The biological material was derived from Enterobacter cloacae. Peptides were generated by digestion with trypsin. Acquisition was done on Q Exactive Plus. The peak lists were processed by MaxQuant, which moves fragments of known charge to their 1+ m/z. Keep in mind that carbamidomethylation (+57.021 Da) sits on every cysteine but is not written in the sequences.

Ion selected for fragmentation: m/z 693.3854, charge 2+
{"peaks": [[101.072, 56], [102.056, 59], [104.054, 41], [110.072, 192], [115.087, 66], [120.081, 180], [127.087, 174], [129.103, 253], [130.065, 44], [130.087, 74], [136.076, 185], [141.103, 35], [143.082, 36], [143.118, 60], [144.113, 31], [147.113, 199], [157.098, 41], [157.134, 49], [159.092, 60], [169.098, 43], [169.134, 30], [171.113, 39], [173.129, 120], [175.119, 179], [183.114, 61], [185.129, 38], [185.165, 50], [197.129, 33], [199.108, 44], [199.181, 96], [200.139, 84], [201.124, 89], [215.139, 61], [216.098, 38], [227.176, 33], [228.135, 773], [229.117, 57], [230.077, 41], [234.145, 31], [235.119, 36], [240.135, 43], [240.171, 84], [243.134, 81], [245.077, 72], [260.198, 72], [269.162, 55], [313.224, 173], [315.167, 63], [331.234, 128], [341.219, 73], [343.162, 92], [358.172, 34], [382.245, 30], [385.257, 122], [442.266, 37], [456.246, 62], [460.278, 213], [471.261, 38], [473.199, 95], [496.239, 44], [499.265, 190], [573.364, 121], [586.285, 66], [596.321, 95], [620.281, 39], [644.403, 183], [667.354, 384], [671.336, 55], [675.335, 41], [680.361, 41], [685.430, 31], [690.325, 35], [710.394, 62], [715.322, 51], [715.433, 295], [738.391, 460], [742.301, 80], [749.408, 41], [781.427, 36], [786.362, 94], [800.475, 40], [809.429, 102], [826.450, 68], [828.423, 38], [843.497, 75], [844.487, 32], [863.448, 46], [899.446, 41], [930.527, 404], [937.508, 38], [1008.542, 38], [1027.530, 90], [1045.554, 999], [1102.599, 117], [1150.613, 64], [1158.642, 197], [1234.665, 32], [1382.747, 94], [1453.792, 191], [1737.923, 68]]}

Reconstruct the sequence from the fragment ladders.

Since the precursor at m/z 693.3854 has charge 2+, its neutral mass is 1384.756 Da.

From a start of water plus a proton (19.018), the y ions read from the C-terminal end:
y1 147.113: +128.095 = K
y2 260.198: +113.085 = L/I
y3 331.234: +71.036 = A
y4 460.278: +129.044 = E
y5 573.364: +113.086 = L/I
y6 644.403: +71.039 = A
y7 715.433: +71.030 = A
y8 843.497: +128.064 = Q
y9 930.527: +87.030 = S
y10 1045.554: +115.027 = D
y11 1158.642: +113.088 = L/I
Step from the last y ion to MH+: 227.12 = a gap, perhaps A + R, or L/I + N, or Q + V

The b ladder begins at 1.007 (a proton) and is read from the N-terminus:
b(n) 228.135: +227.128 = a gap, perhaps A + R, or L/I + N, or Q + V
b(n) 341.219: +113.084 = L/I
b(n) 456.246: +115.027 = D
b(n) 671.336: +215.090 = a gap, perhaps N + T, or Q + S

These steps get as far as [gap 227.128]LDSQAALEALK, leaving the gaps open. I and L are not distinguished.

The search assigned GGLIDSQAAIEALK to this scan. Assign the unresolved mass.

227.128: GGL, 227.127 by calculation
Calculated mass 1384.756 Da; observed 1384.756 Da.

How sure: 99%
Assigned peaks: 1045.55 -> y_10, 228.14 -> b_3, 930.53 -> y_9, 715.43 -> y_7, 129.10 -> y_1-H2O, 460.28 -> y_4, 147.11 -> y_1, 1158.64 -> y_11, 644.40 -> y_6, 313.22 -> y_3-H2O, 331.23 -> y_3, 573.36 -> y_5, 200.14 -> a_3, 843.50 -> y_8, 130.09 -> y_1-NH3, 341.22 -> b_4, 260.20 -> y_2, 456.25 -> b_5, 102.06 -> immonium E, 101.07 -> immonium Q, 671.34 -> b_7, 442.27 -> y_4-H2O, 358.17 -> internal SQAA